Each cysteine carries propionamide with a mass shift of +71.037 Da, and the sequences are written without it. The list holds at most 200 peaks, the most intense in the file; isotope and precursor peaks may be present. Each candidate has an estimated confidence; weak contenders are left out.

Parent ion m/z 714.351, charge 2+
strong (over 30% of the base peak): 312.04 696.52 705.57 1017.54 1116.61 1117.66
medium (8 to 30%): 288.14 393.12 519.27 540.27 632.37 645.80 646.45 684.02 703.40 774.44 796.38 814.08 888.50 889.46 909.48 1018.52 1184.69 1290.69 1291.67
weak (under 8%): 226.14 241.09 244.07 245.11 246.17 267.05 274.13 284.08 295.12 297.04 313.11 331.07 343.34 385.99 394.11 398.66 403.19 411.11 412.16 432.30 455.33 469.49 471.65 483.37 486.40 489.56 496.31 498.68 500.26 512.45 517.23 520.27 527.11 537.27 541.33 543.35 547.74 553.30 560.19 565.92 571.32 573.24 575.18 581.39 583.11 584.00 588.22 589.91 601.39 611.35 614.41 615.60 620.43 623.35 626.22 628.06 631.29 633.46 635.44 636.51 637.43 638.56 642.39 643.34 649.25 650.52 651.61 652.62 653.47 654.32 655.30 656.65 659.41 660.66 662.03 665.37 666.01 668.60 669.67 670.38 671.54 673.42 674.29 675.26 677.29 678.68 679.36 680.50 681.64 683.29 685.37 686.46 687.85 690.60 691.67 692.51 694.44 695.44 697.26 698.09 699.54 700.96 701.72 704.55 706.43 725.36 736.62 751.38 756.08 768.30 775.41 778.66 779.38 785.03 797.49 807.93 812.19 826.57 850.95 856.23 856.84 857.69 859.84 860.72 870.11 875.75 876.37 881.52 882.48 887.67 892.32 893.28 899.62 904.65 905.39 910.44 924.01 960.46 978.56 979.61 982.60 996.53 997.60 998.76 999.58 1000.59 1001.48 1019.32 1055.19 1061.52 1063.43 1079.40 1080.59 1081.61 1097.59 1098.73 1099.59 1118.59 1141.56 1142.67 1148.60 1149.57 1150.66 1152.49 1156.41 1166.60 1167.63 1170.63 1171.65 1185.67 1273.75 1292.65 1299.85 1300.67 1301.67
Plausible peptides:
  HCVENAALSTSPK: near certain, 99%
Formula: C59H98N18O21S
Monoisotopic mass: 1426.6875 Da
Explained intensity: 61%
Backbone bonds with an ion: 11 of 12
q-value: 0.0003
Peak annotations: y4 (432.30), y5 +S (519.27), y6 +L (632.37), y7 +A (703.40), y8 +A (774.44), y9 +N (888.50), y10 +E (1017.54), y11 +V (1116.61), y12 +C (1290.69), y12(2+) (645.80), b2 +HC (312.04), b3 +V (411.11), b4 +E (540.27), b5 +N (654.32), b6 +A (725.36), b7 +A (796.38), b8 +L (909.48), b9 +S (996.53), b10 +T (1097.59), b11 +S (1184.69), y6-H2O (614.41), y10-H2O (999.58), y10-NH3 (1000.59), b3-H2O (393.12), b7-NH3 (779.38), b9-H2O (978.56), b10-NH3 (1080.59), b11-H2O (1166.60), a2 (284.08), p-H2O(2+) (705.57), b3-H2O M+1 (394.11), b3 M+1 (412.16), y5 M+1 (520.27), b4 M+1 (541.33), y6 M+1 (633.46), b5 M+1 (655.30), y7 M+1 (704.55), y8 M+1 (775.41), b7 M+1 (797.49), y9 M+1 (889.46), b8 M+1 (910.44), b9-H2O M+1 (979.61), b9 M+1 (997.60), y10-NH3 M+1 (1001.48), y10 M+1 (1018.52), b10-NH3 M+1 (1081.61), y11 M+1 (1117.66), b11 M+1 (1185.67), y12 M+1 (1291.67)

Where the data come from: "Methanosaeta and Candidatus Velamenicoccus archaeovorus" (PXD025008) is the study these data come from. Experimental condition: run type: fraction series; organism: Methanosaeta and Candidatus Velamenicoccus archaeovorus (enrichment culture); material: cells; medium: methanogenic medium with limonene as carbon source; extract: 10 000 S pellet (10kS cells); fraction: gel slice 10. The enzyme used for digestion was trypsin. Spectra were recorded on LTQ Orbitrap Velos using CID fragmentation. Low-resolution MS/MS; allow 0.5 m/z on fragment masses.